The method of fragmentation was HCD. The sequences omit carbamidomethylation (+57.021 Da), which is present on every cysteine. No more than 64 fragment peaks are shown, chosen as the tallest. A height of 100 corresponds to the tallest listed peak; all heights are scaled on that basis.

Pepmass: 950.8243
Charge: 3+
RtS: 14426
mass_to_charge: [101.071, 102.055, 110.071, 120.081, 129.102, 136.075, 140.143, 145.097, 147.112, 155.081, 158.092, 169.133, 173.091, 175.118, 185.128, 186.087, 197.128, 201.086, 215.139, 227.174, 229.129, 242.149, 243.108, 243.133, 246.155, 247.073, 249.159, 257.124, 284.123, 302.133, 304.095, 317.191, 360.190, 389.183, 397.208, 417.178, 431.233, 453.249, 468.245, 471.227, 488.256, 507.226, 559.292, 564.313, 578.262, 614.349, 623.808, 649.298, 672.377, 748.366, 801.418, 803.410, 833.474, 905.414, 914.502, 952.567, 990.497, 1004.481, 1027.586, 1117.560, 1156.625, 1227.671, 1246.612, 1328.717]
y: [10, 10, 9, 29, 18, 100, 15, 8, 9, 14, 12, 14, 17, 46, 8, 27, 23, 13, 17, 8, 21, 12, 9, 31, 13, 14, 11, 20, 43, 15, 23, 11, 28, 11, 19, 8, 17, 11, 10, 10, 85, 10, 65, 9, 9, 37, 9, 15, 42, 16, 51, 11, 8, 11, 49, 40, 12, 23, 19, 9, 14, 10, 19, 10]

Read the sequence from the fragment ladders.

Charge 3+ and m/z 950.8243 put the neutral mass of the precursor at 2849.451 Da.

y series, C-terminal residue first, counted from water plus a proton (19.018):
y1 175.118: +156.100 = R
y2 246.155: +71.037 = A
y3 317.191: +71.036 = A
y4 431.233: +114.042 = N
y5 488.256: +57.023 = G
y6 559.292: +71.036 = A
y7 672.377: +113.085 = L/I
y8 801.418: +129.041 = E
y9 914.502: +113.084 = L/I
y10 1027.586: +113.084 = L/I
y11 1156.625: +129.039 = E
y12 1227.671: +71.046 = A
y13 1328.717: +101.046 = T
Delta mass, final y ion to intact peptide (MH+): 1521.74 = residues left unassigned

b series | from N-terminus | start H+ (1.007):
b(n) 186.087: +185.080 = possibly A + N, or G + Q
b(n) 257.124: +71.037 = A
b(n) 453.249: +196.125 = possibly P + V
b(n) 905.414: +452.165 = residues left unassigned
b(n) 1004.481: +99.067 = V
b(n) 1117.560: +113.079 = L/I
b(n) 1246.612: +129.052 = E

Given the precursor mass, the b ion at 1246.612 and the y ion at 1328.717 break bonds that are 276.14 apart: possibly L/I + Y

From these steps alone: [185.080 Da]A[196.125 Da][452.165 Da]VLE[276.14 Da]TAELLELAGNAAR. I and L are not distinguished.

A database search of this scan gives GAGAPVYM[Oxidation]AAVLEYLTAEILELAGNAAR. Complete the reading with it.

- GAG: calculated 185.080, observed 185.080
- PV: calculated 196.121, observed 196.125
- YM[Oxidation]AA: calculated 452.173, observed 452.165
- YL: calculated 276.147, observed 276.14
The peptide's calculated mass is 2849.463 Da.

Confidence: almost certain, 99%
Peak identities: {"imm(Y)": 136.075, "y5": 488.256, "y6": 559.292, "y8": 801.418, "y9": 914.502, "y1": 175.118, "internal TAE-H2O": 284.123, "y7": 672.377, "internal LE": 243.133, "internal PVY": 360.190, "b3": 186.087, "b11": 1004.481, "internal PV": 197.128, "y2-NH3": 229.129, "b4": 257.124, "y10": 1027.586, "b13": 1246.612, "y4": 431.233, "internal LT": 215.139, "internal TA": 173.091, "internal TAE": 302.133, "internal PVYM[Oxidation]AA": 649.298, "internal PV-CO": 169.133, "internal TA-H2O": 155.081, "y11": 1156.625, "internal AE": 201.086, "y2": 246.155, "internal AAV": 242.149, "a3": 158.092, "y3": 317.191, "b10": 905.414, "internal M[Oxidation]AAV": 389.183, "b6": 453.249, "a2": 101.071, "y5-NH3": 471.227, "internal PVYM[Oxidation]": 507.226, "y12": 1227.671, "imm(E)": 102.055, "y13": 1328.717, "internal PVYM[Oxidation]A": 578.262, "internal AGN": 243.108, "b12": 1117.560, "internal LA": 185.128, "internal IL": 227.174, "internal TA-CO": 145.097}